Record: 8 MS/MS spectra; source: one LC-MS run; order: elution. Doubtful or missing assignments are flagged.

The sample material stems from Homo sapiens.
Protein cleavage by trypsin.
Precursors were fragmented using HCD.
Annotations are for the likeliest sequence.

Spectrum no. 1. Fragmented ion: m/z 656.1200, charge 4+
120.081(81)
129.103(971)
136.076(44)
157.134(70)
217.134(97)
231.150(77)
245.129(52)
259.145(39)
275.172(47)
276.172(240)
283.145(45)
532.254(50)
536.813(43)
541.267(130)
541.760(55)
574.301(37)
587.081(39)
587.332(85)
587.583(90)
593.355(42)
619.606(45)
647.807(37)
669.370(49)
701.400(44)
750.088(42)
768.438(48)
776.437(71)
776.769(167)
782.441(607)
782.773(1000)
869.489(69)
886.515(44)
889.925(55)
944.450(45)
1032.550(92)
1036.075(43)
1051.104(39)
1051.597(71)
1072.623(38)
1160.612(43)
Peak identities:
* 782.773 = y20(3+)
* 129.103 = y1-H2O
* 276.172 = b2
* 541.267 = y4
* 217.134 = int PF-CO
* 1032.550 = y8
* 587.583 = y20(4+) M+1
* 587.332 = y20(4+)
* 120.081 = imm F
* 1051.597 = y18(2+)
* 869.489 = y7
* 245.129 = int PF
* 669.370 = y5
* 768.438 = y6
* 275.172 = y2
* 701.400 = y18(3+)
* 886.515 = y15(2+)
* 136.076 = imm Y
* 1160.612 = y9
* 259.145 = b2-NH3
Hits: {"FKPFSN(+0.98)KGKTLVIQYTVKHEQK": "80%", "FKPFSNKGKTLVIQYTVKHEQK at M+1": "10%"}
The extra dalton could be deamidation or an isotope peak.

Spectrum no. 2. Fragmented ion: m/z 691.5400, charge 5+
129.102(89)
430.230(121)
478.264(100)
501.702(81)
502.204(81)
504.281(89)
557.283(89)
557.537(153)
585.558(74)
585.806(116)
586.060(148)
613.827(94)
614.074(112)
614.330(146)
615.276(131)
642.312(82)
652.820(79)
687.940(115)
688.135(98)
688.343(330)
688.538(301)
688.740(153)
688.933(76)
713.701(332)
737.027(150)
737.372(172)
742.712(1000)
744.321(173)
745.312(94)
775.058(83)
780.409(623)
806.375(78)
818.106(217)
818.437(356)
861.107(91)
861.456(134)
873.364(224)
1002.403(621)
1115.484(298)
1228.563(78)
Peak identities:
* 742.712 = y17(3+)
* 780.409 = y18(3+)
* 1002.403 = b8
* 818.437 = y19(3+) M+1
* 713.701 = y16(3+)
* 1115.484 = b9
* 873.364 = b7
* 818.106 = y19(3+)
* 744.321 = b6
* 615.276 = b5
* 687.940 = parent-H2O(5+)
* 688.135 = parent-NH3(5+)
* 861.107 = y20(3+)
* 501.702 = b8(2+)
* 502.204 = b8(2+) M+1
* 652.820 = y9(2+)
* 1228.563 = b10
Hits: {"AREEEEEELLSGKINRHEHYFNQFHRR": "90%"}

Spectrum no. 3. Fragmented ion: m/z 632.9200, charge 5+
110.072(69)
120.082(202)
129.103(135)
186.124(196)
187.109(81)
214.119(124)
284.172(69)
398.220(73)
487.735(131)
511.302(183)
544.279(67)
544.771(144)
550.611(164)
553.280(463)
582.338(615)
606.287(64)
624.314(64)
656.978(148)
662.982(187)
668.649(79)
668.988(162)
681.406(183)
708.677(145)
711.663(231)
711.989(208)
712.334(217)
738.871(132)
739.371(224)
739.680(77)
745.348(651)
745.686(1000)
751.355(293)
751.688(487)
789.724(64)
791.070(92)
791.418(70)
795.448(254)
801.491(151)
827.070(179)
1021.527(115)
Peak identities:
* 582.338 = y5
* 751.688 = b19(3+)
* 795.448 = y7
* 739.371 = b12(2+)
* 120.082 = imm F
* 511.302 = y4
* 681.406 = y6
* 668.988 = b17(3+)
* 129.103 = y1-H2O
* 791.070 = y21(3+)
* 398.220 = y3
* 110.072 = imm H
* 284.172 = y2
* 606.287 = b15(3+)
Hits: {"YRPDEQ(+0.98)PSLRPHHDSSTFTLNVALNHK": "55%", "YRPDEQPSLRPHHDSSTFTLNVALNHK at M+1": "30%"}
The extra dalton could be deamidation or an isotope peak.

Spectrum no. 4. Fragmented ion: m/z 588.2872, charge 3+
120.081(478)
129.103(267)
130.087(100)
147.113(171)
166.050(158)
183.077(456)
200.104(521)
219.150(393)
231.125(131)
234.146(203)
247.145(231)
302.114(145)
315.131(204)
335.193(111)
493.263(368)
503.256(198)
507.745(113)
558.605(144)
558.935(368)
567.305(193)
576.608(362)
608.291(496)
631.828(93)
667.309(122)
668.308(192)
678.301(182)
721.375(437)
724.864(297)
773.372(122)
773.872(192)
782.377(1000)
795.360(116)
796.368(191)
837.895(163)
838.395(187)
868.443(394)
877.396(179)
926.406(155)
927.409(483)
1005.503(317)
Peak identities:
* 782.377 = y13(2+)
* 200.104 = b2
* 608.291 = y6
* 120.081 = imm F
* 183.077 = b2-NH3
* 721.375 = y7
* 868.443 = y8
* 493.263 = y5
* 1005.503 = y9
* 724.864 = y12(2+)
* 129.103 = y1-H2O
* 315.131 = b3
* 234.146 = y2
* 503.256 = y9(2+)
* 567.305 = y10(2+)
* 773.872 = y13-NH3(2+)
* 838.395 = y14-NH3(2+) M+1
* 877.396 = b7-H2O
* 147.113 = y1
* 837.895 = y14-NH3(2+)
* 302.114 = int DW
* 773.372 = y13-H2O(2+)
* 335.193 = y3
* 130.087 = y1-NH3
* 631.828 = y11(2+)
Hits: {"AQDWEKHFLDASTSK": "99%"}

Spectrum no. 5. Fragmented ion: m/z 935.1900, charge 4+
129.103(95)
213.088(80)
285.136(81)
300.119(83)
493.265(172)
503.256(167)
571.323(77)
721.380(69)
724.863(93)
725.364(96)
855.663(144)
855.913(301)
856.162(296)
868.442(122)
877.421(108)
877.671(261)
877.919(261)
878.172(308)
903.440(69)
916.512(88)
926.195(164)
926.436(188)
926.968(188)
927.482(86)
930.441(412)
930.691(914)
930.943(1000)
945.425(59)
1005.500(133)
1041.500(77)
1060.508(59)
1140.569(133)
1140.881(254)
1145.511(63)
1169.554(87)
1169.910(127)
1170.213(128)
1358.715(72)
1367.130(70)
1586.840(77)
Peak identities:
* 930.943 = parent-NH3(4+)
* 930.691 = parent-H2O(4+)
* 878.172 = y30(4+) M+2
* 855.913 = y29(4+)
* 856.162 = y29(4+) M+1
* 877.919 = y30(4+) M+1
* 877.671 = y30(4+)
* 1140.881 = y29(3+)
* 493.265 = y5
* 503.256 = y9(2+)
* 1005.500 = y9
* 1169.910 = y30(3+)
* 868.442 = y8
* 725.364 = y12(2+) M+1
* 129.103 = y1-H2O
* 724.863 = y12(2+)
* 300.119 = b3-H2O
* 285.136 = int HF
* 213.088 = b2-H2O
* 1367.130 = b23(2+)
* 721.380 = y7
* 1145.511 = b20(2+)
* 945.425 = b9
* 1060.508 = y18(2+)
Hits: {"ETSPAESKDWEQ(+0.98)TKDNKAQDWEKHFLDASTSK": "50%", "ETSPAESKDWEQTKDNKAQDWEKHFLDASTSK at M+1": "15%", "ETSPAESKDWEQTKDN(+0.98)KAQDWEKHFLDASTSK": "15%", "ETSPAESKDWEQTKDNKAQ(+0.98)DWEKHFLDASTSK": "5%"}

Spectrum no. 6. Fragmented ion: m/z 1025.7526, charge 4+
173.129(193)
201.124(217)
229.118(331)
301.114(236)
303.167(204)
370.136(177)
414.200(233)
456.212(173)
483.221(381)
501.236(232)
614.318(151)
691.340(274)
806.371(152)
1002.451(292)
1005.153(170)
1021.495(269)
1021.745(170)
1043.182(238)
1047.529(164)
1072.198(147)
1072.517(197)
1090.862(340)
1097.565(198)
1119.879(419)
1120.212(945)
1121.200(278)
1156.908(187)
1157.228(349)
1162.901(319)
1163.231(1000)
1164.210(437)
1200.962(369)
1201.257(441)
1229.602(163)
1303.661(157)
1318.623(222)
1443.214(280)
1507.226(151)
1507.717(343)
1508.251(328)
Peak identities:
* 1163.231 = y30(3+) M+1
* 1120.212 = y29(3+) M+1
* 1119.879 = y29(3+)
* 483.221 = b5-H2O
* 1507.717 = y25(2+) M+1
* 1090.862 = y28(3+)
* 229.118 = b2
* 1162.901 = y30(3+)
* 691.340 = y5
* 1021.495 = y8
* 301.114 = int DGQ
* 414.200 = b4
* 501.236 = b5
* 1318.623 = y11
* 201.124 = a2
* 1005.153 = y25(3+)
* 1229.602 = y32(3+)
* 1303.661 = y22(2+)
* 806.371 = y6
* 614.318 = b6
* 1507.226 = y25(2+)
Hits: {"IDGQSIESGSIEYDWNLTSLKKETSPAESKDWEQTK": "90%"}

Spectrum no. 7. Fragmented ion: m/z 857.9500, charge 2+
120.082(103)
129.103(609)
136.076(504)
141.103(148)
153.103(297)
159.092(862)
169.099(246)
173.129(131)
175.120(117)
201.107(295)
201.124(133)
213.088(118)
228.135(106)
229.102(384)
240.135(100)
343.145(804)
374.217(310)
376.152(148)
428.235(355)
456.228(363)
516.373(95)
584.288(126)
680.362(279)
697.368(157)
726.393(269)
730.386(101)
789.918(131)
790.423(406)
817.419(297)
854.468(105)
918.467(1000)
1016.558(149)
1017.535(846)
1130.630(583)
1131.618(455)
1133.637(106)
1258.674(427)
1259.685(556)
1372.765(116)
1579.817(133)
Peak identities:
* 918.467 = y8
* 1017.535 = y9
* 343.145 = b3
* 1130.630 = y10
* 1259.685 = y11 M+1
* 1258.674 = y11
* 229.102 = b2
* 456.228 = b4
* 428.235 = a4
* 374.217 = y3
* 817.419 = y7
* 201.107 = a2
* 697.368 = b6
* 201.124 = int VT
* 173.129 = int VT-CO
* 584.288 = b5
* 175.120 = y1
* 228.135 = int NI
* 730.386 = y6
Hits: {"PMNIQLVTSQIDAQR at M+1": "90%"}

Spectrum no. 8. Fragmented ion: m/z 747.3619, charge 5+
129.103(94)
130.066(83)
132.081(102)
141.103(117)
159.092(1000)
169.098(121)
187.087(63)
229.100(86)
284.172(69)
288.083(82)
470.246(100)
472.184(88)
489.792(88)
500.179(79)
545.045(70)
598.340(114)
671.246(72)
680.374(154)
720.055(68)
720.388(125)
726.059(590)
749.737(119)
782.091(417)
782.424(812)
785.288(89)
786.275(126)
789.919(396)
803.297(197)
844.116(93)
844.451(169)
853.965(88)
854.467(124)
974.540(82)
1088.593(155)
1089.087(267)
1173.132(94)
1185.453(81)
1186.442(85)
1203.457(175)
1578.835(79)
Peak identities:
* 159.092 = imm W
* 782.424 = y21(3+) M+1
* 726.059 = y19(3+)
* 782.091 = y21(3+)
* 789.919 = y14(2+)
* 1089.087 = y19(2+) M+1
* 803.297 = b7
* 1203.457 = b11
* 844.451 = y22(3+) M+1
* 1088.593 = y19(2+)
* 680.374 = y6
* 786.275 = b7-NH3
* 854.467 = y15(2+) M+1
* 169.098 = int PA
* 749.737 = y20(3+)
* 141.103 = int PA-CO
* 598.340 = int PMLQK
* 470.246 = int PMLQ
* 129.103 = y1-H2O
* 844.116 = y22(3+)
* 785.288 = b7-H2O
* 853.965 = y15(2+)
* 489.792 = y9(2+)
* 229.100 = int PM
* 1186.442 = b11-NH3
* 288.083 = int DGD
* 974.540 = y17(2+)
* 1185.453 = b11-H2O
* 500.179 = b4-NH3
* 1578.835 = y14
* 671.246 = b6-NH3
* 284.172 = y2
Hits: {"QSDWNGDLDGDWPAPMLQKPPYQDGLKPEGIHK": "90%"}